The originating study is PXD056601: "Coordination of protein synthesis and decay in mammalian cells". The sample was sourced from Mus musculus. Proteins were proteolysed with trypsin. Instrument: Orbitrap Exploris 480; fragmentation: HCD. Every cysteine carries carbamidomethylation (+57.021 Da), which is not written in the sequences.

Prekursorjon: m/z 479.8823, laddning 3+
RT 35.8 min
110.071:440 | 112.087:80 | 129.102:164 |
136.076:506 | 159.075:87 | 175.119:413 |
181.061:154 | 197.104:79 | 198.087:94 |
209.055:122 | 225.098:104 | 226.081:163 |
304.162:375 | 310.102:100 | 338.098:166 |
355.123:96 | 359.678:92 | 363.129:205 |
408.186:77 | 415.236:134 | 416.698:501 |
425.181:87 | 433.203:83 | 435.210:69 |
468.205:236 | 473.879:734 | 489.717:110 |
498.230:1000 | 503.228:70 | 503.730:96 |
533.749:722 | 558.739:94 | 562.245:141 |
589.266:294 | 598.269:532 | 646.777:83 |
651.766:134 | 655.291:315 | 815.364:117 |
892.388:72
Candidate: QNEAYNREEER
How sure: 0.99
Theoretical neutral mass: 1436.6280 Da | Explained intensity: 74% | Cleavages seen: 10 of 10 | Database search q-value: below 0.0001 | From protein: Receptor-interacting serine/threonine-protein kinase 1 (Ripk1, Q60855) | Precursor neutral mass: 1436.625 Da
Fragment assignments: 175.12 is y1+; 304.16 is y2+; 433.20 is y3+; 562.25 is y4+; 359.68 is y5++; 416.70 is y6++; 498.23 is y7++; 533.75 is y8++; 598.27 is y9++; 655.29 is y10++; 815.36 is y6-NH3+; 408.19 is y6-NH3++; 489.72 is y7-NH3++; 589.27 is y9-H2O++; 646.78 is y10-NH3++; 225.10 is b2-H2O+; 226.08 is b2-NH3+; 355.12 is b3-NH3+; 425.18 is b4-H2O+; 558.74 is b9-H2O++; 473.88 is precursor-H2O+++; 112.09 is imm R-NH3; 136.08 is imm Y